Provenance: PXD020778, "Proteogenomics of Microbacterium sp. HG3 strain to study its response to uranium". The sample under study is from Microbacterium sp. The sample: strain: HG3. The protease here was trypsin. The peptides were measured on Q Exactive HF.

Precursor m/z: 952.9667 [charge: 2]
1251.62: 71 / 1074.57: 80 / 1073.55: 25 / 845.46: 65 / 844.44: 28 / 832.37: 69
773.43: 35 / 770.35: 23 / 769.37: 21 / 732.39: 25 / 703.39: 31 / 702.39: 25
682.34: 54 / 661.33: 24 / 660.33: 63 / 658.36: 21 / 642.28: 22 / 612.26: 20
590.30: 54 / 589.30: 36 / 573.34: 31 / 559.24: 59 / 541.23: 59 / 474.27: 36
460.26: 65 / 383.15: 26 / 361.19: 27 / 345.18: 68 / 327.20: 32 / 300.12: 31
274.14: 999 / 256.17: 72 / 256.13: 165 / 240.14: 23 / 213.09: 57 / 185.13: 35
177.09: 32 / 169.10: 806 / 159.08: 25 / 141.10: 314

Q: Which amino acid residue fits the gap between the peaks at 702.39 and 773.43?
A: Measured gap 71.04 versus residue mass 71.04: a match to alanine (A).

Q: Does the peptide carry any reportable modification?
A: No, nothing to report.

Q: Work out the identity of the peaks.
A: 274.14: y3, 169.10: int. AP, 141.10: int. AP-28, 256.13: y3-18, 256.17: b3, 832.37: y9, 345.18: y4, 559.24: int. PDSTSA, 213.09: int. PD, 474.27: b5, 185.13: b2, 773.43: b8, 177.09: y2, 327.20: b4, 573.34: b6, 300.12: int. PDS, 361.19: int. AAAF, 702.39: b7, 1073.55: b11, 159.08: y2-18, 240.14: int. APA

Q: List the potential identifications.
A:
- IAAAFVEAAQTPDSTSAPAS [confident, 99%]

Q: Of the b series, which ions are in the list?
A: b2, b3, b4, b5, b6, b7, b8 and b11.

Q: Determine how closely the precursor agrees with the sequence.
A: Theory gives m/z 952.9654; the error is then +1.3 ppm.

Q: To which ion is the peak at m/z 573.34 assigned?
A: m/z 573.34 represents b6, namely the first 6 residues (IAAAFV), charge 1+.

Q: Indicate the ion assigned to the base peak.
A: The ion y3 gives the peak at m/z 274.14; it corresponds to the last 3 residues (PAS), charge 1+.